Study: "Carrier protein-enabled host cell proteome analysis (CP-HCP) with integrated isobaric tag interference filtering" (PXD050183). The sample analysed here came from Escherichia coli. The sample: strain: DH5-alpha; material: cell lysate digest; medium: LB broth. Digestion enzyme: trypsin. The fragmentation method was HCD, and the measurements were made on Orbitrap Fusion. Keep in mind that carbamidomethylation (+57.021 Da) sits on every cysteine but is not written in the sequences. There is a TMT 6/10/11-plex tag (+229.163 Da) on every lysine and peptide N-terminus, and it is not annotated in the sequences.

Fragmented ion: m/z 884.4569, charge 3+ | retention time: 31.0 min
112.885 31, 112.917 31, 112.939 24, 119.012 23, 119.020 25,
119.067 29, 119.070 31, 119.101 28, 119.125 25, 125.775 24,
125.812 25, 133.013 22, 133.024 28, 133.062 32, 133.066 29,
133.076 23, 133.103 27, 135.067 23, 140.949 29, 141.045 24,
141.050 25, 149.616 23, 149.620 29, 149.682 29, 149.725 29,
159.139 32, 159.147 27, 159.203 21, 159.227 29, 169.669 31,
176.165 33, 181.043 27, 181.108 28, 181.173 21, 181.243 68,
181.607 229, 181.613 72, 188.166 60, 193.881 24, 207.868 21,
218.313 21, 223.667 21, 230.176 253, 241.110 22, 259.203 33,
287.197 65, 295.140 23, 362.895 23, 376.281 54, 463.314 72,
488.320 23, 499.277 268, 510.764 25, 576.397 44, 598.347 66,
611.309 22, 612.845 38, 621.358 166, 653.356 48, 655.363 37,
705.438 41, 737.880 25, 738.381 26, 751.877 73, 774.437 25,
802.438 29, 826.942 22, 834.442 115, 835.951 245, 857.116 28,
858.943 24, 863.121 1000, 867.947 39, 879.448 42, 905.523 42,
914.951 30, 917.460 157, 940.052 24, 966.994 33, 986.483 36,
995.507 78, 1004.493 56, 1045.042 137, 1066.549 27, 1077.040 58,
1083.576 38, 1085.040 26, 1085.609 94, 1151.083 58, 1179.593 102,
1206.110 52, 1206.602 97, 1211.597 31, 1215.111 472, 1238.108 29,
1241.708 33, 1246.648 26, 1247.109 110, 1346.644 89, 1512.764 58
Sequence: GPDVGFDSINDRPM(+15.99)AEELSK, 99%
Modifications: oxidation on M14
Formula: C108[13C]8H185N27[15N]2O39S
Monoisotopic mass: 2650.3314 Da
Intensity explained: 47%
Bonds covered: 14 of 19
Taxon: Escherichia coli
Termini: one end was not made by the enzyme
Stretches of unproven order: P2-D3, I9-D11, P13-M14, A15-E16
Ion assignments: 287.197 b1 | 376.281 y1 | 463.314 y2 | 499.277 b3 | 576.397 y3 | 598.347 b4 | 621.358 y9-CH4SO(2+) | 653.356 y9(2+) | 655.363 b5 | 705.438 y4 | 751.877 b12(2+) | 774.437 a6 | 802.438 b6 | 835.951 y13-CH4SO(2+) | 858.943 y13-H2O(2+) | 863.121 prec-CH4SO(3+) | 867.947 y13(2+) | 905.523 y6 | 917.460 b7 | 986.483 b8-H2O | 1004.493 b8 | 1045.042 y17-CH4SO(2+) | 1077.040 y17(2+) | 1085.609 y8-CH4SO | 1241.708 y9-CH4SO | 1346.644 b11